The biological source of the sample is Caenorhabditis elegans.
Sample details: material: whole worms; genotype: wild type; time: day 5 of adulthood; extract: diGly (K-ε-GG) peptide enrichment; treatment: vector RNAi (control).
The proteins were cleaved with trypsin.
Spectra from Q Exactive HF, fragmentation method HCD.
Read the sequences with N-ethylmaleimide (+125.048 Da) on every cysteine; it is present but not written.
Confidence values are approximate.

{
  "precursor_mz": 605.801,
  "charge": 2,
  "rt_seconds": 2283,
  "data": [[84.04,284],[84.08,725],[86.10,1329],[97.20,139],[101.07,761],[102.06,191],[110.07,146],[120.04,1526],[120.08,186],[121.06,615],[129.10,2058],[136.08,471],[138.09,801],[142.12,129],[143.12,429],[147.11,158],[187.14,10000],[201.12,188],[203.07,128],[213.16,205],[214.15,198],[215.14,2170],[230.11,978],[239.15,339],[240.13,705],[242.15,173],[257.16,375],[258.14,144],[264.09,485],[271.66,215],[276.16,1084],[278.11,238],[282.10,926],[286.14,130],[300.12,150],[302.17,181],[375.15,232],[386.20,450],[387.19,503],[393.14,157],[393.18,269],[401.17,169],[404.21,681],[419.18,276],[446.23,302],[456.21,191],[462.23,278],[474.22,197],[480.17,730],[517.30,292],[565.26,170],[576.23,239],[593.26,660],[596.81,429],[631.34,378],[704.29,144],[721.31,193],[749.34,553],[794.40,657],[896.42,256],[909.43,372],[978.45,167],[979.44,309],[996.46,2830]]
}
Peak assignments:
ion	m/z
imm(E-H2O)	84.04
imm(K-NH3)	84.08
imm(L/I)	86.10
imm(Q)	101.07
imm(E)	102.06
imm(Y)	136.08
a2	187.14
int(LS)	201.12
int(SD)	203.07
b2	215.14
int(IQ)	242.15
int(QK)	257.16
y2-H2O	258.14
y2	276.16
int(YN)	278.11
b3	302.17
y3-H2O	386.20
y3-NH3	387.19
int(DYN)	393.14
y3	404.21
int(SDYN)	480.17
y4	517.30
y5	631.34
y6	794.40
y7	909.43
y8-H2O	978.45
y8-NH3	979.44
y8	996.46
Proposed peptides: {"TLSDYNIQKE": "very strong"}
Modifications: none
Calculated monoisotopic mass: 1209.5877 Da
Share of listed intensity explained: 63%
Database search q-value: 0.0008
Neutral mass: 1209.587 Da
Residues whose order the peaks leave open: T1-L2, K9-E10